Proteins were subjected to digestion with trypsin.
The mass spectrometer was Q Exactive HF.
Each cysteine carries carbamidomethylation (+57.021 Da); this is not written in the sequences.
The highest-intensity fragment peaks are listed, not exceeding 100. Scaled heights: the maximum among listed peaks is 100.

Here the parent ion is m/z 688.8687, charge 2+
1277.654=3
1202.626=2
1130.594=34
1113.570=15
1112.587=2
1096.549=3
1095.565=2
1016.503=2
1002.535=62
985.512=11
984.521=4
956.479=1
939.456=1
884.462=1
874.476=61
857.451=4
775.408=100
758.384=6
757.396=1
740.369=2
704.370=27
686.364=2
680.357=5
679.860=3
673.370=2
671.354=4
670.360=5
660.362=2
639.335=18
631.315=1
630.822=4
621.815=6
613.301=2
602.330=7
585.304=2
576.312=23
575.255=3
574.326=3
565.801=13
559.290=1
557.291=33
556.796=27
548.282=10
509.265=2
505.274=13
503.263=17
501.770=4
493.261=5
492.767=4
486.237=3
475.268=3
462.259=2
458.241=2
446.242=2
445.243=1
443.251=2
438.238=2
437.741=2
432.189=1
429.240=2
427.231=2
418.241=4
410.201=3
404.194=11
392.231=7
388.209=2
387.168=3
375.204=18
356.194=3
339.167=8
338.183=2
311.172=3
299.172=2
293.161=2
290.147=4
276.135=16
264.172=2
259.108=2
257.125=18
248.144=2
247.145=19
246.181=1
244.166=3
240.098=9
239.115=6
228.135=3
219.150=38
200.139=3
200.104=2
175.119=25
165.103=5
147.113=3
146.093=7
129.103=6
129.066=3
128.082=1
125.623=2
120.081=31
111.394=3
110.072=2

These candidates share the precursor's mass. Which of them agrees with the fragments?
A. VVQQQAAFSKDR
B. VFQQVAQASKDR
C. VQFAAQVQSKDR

(B)
Match counts for b and y ions: 7 for A, 22 for B and 12 for C.

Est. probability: 99%
What each peak is: 775.408 y7, 1002.535 y9, 874.476 y8, 219.150 a2, 1130.594 y10, 557.291 y10-NH3++, 120.081 imm. F, 556.796 y10-H2O++, 704.370 y6, 175.119 y1, 576.312 y5, 247.145 b2, 375.204 b3, 639.335 y11++, 257.125 QQ internal, 503.263 b4, 276.135 FQ internal, 1113.570 y10-NH3, 505.274 y4, 565.801 y10++, 985.512 y9-NH3, 404.194 FQQ internal, 602.330 b5, 758.384 y7-NH3, 493.261 y9-NH3++, 680.357 parent-NH3++, 290.147 y2, 501.770 y9++, 857.451 y8-NH3, 418.241 y3, 492.767 y9-H2O++, 984.521 y9-H2O, 630.822 y11-NH3++, 356.194 QQV internal, 1277.654 y11, 200.139 QV-CO internal, 228.135 QV internal, 486.237 b4-NH3, 475.268 a4, 679.860 parent-H2O++, 686.364 y6-H2O, 1112.587 y10-H2O, 1202.626 b11, 388.209 y7++, 673.370 b6, 299.172 QVA internal, 200.104 AQ internal, 427.231 QQVA internal, 585.304 b5-NH3, 437.741 y8++, 757.396 y7-H2O, 559.290 y5-NH3